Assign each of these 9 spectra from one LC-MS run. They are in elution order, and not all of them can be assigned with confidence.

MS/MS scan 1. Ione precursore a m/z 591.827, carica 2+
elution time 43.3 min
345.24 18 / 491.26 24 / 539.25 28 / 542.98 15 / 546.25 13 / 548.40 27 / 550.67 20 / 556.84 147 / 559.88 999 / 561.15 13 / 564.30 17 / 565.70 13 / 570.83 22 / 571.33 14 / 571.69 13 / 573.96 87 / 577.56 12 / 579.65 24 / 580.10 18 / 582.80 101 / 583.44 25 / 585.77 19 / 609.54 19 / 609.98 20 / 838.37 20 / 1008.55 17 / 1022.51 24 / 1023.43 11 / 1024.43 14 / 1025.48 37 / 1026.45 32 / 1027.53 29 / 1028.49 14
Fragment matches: 491.26 [b2]; 582.80 [parent-H2O^2]
Best candidate: (+304.21)-SVAM(+15.99)EGIR
Estimated probability: 50%
Competing matches: other, probability 50%

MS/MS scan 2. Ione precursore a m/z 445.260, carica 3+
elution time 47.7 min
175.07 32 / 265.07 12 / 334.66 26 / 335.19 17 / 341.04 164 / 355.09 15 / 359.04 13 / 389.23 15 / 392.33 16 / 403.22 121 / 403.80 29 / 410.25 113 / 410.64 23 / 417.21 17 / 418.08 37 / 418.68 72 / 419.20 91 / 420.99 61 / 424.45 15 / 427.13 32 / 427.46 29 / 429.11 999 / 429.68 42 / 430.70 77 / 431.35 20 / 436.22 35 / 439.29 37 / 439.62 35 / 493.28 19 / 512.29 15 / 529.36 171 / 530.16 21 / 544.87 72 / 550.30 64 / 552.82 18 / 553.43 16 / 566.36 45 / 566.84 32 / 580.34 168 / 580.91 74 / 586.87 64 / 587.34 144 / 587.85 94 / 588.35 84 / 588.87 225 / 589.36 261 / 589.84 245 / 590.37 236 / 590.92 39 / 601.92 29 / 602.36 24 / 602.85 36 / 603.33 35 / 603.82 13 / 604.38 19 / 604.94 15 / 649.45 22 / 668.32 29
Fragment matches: nothing assigned
Best candidate: unassigned

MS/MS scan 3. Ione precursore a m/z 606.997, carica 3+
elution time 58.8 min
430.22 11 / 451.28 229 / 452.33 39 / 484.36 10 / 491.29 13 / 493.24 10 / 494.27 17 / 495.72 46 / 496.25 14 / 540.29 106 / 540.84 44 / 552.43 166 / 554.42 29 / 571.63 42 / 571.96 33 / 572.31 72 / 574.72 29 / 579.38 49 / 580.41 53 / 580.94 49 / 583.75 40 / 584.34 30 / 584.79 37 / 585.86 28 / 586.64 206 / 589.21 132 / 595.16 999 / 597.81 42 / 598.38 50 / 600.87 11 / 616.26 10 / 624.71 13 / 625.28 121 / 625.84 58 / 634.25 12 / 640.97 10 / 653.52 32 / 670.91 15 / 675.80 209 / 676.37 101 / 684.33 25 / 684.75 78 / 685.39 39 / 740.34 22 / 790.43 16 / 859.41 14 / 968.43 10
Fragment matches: 451.28 [y1]; 552.43 [y2]; 653.52 [y3]; 740.34 [y4]; 540.29 [b8^2]; 583.75 [b9^2]; 625.28 [b10-H2O^2]; 675.80 [b11-H2O^2]; 452.33 [y1 isotope]
Best candidate: (+304.21)-ADEAVSMASTTK(+304.21)
Estimated probability: 90%
PTMs: a TMTpro tag on the N-terminus and a TMTpro tag on K12
Calculated mass: 1817.9690 Da

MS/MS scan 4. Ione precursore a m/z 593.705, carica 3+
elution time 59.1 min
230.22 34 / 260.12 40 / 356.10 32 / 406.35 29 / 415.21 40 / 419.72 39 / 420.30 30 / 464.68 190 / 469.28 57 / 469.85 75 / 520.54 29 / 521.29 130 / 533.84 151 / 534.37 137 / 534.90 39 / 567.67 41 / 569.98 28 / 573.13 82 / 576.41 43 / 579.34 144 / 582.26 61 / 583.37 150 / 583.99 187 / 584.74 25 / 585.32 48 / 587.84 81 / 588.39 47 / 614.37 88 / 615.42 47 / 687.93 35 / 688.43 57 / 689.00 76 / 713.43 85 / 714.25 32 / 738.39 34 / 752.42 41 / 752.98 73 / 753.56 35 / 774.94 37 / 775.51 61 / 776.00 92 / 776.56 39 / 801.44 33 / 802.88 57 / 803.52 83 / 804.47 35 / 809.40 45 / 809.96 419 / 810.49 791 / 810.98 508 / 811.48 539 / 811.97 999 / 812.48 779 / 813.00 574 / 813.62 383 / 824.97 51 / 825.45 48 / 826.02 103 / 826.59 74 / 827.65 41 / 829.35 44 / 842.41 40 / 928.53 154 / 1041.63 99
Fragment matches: 614.37 [y5]; 713.43 [y6]; 842.41 [y7]; 406.35 [b1]; 533.84 [b4^2]; 583.37 [b5^2]; 688.43 [b7^2]; 810.49 [a2]; 587.84 [parent-H2O^3]; 615.42 [y5 isotope]; 714.25 [y6 isotope]
Best candidate: (+304.21)-TK(+304.21)VEVPLQTR
Estimated probability: 90%
PTMs: a TMTpro tag on the N-terminus and a TMTpro tag on K2
Calculated mass: 1778.0911 Da

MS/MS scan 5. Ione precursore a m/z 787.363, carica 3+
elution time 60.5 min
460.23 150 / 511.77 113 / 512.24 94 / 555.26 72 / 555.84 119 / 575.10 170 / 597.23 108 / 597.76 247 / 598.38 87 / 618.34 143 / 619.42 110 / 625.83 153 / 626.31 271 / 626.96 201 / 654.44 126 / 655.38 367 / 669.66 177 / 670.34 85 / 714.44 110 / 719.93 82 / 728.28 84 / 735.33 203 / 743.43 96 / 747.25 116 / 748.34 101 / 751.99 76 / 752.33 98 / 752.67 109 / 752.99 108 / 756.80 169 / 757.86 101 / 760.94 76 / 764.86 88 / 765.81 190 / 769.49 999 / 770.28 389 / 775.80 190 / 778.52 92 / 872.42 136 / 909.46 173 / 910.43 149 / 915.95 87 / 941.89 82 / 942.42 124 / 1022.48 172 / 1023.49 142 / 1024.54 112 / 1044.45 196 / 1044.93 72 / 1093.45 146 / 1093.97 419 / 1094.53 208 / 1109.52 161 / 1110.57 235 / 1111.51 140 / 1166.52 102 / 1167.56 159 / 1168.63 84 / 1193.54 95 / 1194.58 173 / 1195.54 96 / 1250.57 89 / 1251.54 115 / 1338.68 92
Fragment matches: nothing assigned
Best candidate: unidentified

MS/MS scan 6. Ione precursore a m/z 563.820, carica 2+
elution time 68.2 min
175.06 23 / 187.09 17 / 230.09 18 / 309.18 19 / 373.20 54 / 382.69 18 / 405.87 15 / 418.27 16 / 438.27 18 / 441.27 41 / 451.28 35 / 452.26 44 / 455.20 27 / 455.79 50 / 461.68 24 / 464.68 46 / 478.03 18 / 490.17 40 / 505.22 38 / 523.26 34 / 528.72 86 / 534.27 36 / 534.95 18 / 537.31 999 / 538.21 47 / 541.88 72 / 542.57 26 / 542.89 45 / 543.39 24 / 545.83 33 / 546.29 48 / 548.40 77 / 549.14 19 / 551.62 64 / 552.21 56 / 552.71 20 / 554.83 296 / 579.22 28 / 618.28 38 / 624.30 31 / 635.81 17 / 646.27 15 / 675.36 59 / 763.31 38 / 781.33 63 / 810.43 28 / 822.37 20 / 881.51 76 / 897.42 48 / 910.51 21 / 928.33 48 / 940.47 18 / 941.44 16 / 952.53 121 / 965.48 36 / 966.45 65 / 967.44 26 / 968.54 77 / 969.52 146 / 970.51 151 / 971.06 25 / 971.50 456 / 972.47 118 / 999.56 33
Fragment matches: 175.06 [y1]; 675.36 [y6]; 452.26 [b1]; 523.26 [b2]; 624.30 [b3]; 810.43 [b4]; 881.51 [b5]; 952.53 [b6]; 505.22 [b2-H2O]; 554.83 [parent-H2O^2]
Best candidate: (+304.21)-FATWAAR
Estimated probability: 75%
Competing matches: other, probability 25%

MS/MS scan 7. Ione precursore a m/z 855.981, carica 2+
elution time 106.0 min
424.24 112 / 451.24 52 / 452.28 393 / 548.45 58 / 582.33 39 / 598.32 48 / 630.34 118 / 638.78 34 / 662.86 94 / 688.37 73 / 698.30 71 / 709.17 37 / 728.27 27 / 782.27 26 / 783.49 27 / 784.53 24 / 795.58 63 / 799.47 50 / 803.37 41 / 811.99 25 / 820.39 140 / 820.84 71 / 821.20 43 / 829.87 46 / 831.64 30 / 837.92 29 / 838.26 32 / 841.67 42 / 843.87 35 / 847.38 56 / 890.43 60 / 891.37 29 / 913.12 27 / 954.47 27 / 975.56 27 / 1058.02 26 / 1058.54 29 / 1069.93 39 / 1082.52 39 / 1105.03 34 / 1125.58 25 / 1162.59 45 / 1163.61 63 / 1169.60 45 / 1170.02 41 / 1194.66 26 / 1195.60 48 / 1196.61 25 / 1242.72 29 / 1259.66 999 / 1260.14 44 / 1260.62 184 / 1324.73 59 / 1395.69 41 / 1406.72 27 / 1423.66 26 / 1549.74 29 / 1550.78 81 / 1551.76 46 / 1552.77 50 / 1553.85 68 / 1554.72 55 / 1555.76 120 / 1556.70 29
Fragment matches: 548.45 [y4]; 1162.59 [y10]; 1259.66 [y11]; 630.34 [y11^2]; 452.28 [b1]; 1163.61 [b8]; 1423.66 [b10]; 1242.72 [y11-NH3]; 424.24 [a1]
Best candidate: (+304.21)-FPPSMAVEFLLR
Estimated probability: 40%
Competing matches: other, probability 60%

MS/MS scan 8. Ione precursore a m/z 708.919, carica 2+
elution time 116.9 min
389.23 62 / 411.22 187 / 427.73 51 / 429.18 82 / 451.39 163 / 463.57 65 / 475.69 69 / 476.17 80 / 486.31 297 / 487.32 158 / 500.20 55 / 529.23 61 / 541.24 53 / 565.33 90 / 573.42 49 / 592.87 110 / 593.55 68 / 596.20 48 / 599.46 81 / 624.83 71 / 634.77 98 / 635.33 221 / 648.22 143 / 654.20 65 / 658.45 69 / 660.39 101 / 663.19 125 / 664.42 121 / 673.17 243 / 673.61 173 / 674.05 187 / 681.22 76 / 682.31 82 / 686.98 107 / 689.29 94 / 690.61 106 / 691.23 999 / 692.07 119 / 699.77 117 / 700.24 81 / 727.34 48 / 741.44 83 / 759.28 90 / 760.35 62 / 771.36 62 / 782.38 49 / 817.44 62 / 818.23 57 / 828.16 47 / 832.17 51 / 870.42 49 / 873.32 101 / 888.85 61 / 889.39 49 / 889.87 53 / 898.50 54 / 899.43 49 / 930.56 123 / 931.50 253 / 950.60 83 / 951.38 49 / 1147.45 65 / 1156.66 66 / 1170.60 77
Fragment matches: nothing assigned
Best candidate: unassigned

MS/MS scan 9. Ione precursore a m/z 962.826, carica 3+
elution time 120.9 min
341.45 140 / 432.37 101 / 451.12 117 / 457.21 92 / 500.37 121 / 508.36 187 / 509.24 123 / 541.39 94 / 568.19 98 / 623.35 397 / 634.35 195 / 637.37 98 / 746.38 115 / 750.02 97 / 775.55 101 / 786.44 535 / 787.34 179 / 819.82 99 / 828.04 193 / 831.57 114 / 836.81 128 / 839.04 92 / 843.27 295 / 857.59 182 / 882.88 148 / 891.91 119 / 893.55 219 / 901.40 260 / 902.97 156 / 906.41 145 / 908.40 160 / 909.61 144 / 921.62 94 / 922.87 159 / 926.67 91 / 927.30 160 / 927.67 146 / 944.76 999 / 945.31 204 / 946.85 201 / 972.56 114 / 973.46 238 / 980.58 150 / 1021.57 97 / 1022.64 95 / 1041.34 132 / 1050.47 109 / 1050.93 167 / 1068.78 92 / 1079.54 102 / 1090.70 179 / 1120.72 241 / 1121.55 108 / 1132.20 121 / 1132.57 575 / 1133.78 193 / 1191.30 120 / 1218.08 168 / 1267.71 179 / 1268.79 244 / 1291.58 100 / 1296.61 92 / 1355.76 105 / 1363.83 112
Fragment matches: nothing assigned
Best candidate: not identified

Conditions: Sample organism: Streptomyces formicae. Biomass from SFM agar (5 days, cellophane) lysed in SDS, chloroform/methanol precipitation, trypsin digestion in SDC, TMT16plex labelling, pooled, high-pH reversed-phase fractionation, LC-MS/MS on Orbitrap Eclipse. Recorded for this sample: material: whole-cell biomass; medium: SFM agar; time: 5 days growth. The sample was digested using trypsin. Recorded with CID fragmentation (instrument: Orbitrap Eclipse). MS2 resolution: low (0.5 m/z tolerance).